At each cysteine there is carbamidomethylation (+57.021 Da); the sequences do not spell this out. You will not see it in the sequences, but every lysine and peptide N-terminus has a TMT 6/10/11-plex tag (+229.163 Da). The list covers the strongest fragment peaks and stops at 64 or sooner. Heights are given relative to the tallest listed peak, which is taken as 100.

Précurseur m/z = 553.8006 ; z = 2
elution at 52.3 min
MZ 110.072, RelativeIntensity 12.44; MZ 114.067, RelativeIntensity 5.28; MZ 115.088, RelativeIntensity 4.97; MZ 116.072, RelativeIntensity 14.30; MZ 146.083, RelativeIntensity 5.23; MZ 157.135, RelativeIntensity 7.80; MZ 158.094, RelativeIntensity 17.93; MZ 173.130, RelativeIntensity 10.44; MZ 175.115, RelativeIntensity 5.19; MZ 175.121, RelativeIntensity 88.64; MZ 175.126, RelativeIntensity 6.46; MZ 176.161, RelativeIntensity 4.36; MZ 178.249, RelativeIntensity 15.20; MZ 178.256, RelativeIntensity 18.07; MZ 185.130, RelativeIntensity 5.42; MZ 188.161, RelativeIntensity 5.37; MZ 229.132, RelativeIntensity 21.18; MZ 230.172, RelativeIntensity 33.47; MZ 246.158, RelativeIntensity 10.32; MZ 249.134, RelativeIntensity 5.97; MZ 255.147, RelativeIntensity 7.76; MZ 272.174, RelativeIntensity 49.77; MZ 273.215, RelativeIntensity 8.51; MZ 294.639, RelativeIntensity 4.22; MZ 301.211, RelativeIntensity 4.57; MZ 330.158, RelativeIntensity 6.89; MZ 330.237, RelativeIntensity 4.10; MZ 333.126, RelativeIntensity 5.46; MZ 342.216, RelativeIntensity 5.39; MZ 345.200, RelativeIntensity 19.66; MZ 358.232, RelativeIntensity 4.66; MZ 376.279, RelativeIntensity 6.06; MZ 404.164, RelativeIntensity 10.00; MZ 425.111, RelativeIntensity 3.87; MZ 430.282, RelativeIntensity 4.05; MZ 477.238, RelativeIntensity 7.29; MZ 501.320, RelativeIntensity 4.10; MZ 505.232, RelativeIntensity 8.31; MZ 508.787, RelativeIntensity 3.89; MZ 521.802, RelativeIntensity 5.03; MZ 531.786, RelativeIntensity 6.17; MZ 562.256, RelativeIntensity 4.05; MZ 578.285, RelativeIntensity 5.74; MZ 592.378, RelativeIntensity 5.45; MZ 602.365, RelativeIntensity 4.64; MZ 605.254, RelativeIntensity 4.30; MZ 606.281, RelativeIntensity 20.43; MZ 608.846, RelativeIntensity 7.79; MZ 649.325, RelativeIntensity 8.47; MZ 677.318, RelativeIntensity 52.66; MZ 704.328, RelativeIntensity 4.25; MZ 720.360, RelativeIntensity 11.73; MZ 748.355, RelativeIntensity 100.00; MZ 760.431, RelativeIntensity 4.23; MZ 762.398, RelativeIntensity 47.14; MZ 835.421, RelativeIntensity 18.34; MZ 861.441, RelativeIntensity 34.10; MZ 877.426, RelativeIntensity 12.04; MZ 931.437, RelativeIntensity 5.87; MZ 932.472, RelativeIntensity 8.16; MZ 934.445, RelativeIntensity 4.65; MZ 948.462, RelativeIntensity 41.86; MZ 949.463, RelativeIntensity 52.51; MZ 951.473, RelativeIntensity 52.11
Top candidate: DCTAAIAR 99%
PTMs: only the fixed ones | Formula: C42[13C]4H80N13[15N]O15S | Calculated monoisotopic mass: 1105.5753 Da | Precursor error: +10.3 ppm | Cleavages seen: 7 of 7 | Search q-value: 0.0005 | Source protein: Sulfite reductase, dissimilatory-type alpha subunit (Dhaf_0252, B8G0Q1) | Neutral mass: 1105.587 Da | Cleavage: one end was not made by the enzyme | Order not shown by the fragments: none
Identified fragments: 175.121 y1 +R, 246.158 y2 +A, 430.282 y4 +AI, 501.320 y5 +A, 602.365 y6 +T, 762.398 y7 +C, 345.200 b1 +D, 505.232 b2 +C, 606.281 b3 +T, 677.318 b4 +A, 748.355 b5 +A, 861.441 b6 +I, 932.472 b7 +A, 158.094 y1-NH3, 229.132 y2-NH3, 342.216 y3-NH3, 477.238 a2, 578.285 a3, 649.325 a4, 720.360 a5, 157.135 AI-CO internal, 185.130 AI internal, 333.126 CTA internal, 404.164 CTAA internal, 230.172 intact tag

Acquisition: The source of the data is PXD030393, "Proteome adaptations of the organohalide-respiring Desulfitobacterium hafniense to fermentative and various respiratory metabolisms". The sample is from Desulfitobacterium hafniense DCB-2. Sample conditions: strain: DCB-2; material: cells; extract: OFF-Gel peptide fraction; fraction: 08. Digestion protease: trypsin. Recorded with HCD fragmentation (instrument: Orbitrap Fusion Lumos).